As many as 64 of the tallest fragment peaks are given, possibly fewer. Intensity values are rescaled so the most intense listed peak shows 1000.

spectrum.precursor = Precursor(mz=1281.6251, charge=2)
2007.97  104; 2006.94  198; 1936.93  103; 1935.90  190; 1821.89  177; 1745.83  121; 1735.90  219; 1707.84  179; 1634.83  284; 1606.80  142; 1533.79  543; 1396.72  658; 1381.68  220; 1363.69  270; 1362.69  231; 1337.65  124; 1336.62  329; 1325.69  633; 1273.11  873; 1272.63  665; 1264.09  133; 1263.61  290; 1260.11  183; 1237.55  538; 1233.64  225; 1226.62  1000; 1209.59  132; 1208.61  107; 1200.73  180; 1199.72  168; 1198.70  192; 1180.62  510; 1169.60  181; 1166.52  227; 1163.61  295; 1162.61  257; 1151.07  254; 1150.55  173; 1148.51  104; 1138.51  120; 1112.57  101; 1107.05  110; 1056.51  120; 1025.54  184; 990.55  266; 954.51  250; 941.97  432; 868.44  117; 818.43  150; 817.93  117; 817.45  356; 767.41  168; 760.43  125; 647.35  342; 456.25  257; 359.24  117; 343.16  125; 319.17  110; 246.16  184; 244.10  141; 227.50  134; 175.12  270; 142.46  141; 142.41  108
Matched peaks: 175.12 y1, 319.17 y3, 647.35 y7, 760.43 y8, 817.45 y9, 954.51 y10, 1025.54 y11, 1112.57 y12, 1169.60 y13, 1226.62 y14, 1325.69 y15, 1396.72 y16, 1533.79 y17, 767.41 y17^2, 1634.83 y18, 817.93 y18^2, 1735.90 y19, 868.44 y19^2, 941.97 y20^2, 1056.51 y22^2, 1107.05 y23^2, 1150.55 y24^2, 1166.52 b10, 1237.55 b11, 1336.62 b12, 1151.07 b24^2, 1208.61 y14-H2O, 1209.59 y14-NH3, 1148.51 b10-H2O, 1272.63 precursor-H2O^2, 1273.11 precursor-NH3^2, 818.43 y18^2 13C
Proposed sequence: VYSTNDFTTHAVGGSAHGIGGTLGSR, 99%
Modifications: none
Molecular formula: C109H168N34O38
Mass error: +3.8 ppm
Matched intensity: 62%
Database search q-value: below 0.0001
Protein match: Desmocollin-2 (DSC2, P33545)
Residues: 701-726
Neutral mass: 2561.236 Da
Order not fixed by the main ion series: V1-Y2, N5-D6, G20-L23

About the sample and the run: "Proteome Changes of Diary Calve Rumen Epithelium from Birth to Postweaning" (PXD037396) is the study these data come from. This sample is of Bos taurus origin. The sample: strain: Holstein; material: rumen epithelium. Digestion enzyme: trypsin. Fragmentation by HCD; spectra measured on Q Exactive HF.